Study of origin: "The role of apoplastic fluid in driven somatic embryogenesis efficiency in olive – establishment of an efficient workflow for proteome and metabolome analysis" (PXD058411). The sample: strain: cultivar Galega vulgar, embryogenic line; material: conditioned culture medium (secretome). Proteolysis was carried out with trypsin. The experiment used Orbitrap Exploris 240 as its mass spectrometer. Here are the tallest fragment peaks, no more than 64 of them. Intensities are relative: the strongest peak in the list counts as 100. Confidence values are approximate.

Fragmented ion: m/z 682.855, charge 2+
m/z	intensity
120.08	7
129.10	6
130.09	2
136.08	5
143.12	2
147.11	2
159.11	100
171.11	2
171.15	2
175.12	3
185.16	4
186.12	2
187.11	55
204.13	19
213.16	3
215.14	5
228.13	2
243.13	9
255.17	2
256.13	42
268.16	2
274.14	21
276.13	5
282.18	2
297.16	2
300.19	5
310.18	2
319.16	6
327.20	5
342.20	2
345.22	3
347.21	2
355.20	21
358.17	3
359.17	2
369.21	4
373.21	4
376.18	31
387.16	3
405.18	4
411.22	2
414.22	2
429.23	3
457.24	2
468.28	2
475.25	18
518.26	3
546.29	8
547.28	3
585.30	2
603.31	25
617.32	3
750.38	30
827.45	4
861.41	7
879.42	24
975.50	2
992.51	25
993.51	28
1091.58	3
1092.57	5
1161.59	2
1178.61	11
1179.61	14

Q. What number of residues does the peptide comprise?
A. Length: 14 residues.

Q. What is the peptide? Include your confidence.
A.
* SVSVLEFGAVGDGK | confident

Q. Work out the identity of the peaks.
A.
147.11	y1 +K
204.13	y2 +G
319.16	y3 +D
376.18	y4 +G
475.25	y5 +V
546.29	y6 +A
603.31	y7 +G
750.38	y8 +F
879.42	y9 +E
992.51	y10 +L
1091.58	y11 +V
1178.61	y12 +S
187.11	b2 +SV
274.14	b3 +S
373.21	b4 +V
129.10	y1-H2O
130.09	y1-NH3
186.12	y2-H2O
358.17	y4-H2O
457.24	y5-H2O
585.30	y7-H2O
861.41	y9-H2O
256.13	b3-H2O
355.20	b4-H2O
468.28	b5-H2O
159.11	a2
345.22	a4
143.12	internal AV-CO
171.11	internal AV
185.16	internal VL-CO
213.16	internal VL
215.14	internal LE-CO
228.13	internal GAV
243.13	internal LE
276.13	internal FGA
282.18	internal SVL-H2O
300.19	internal SVL
342.20	internal VLE
405.18	internal EFGA
429.23	internal SVLE
120.08	imm(F)
993.51	y10 isotope
1179.61	y12 isotope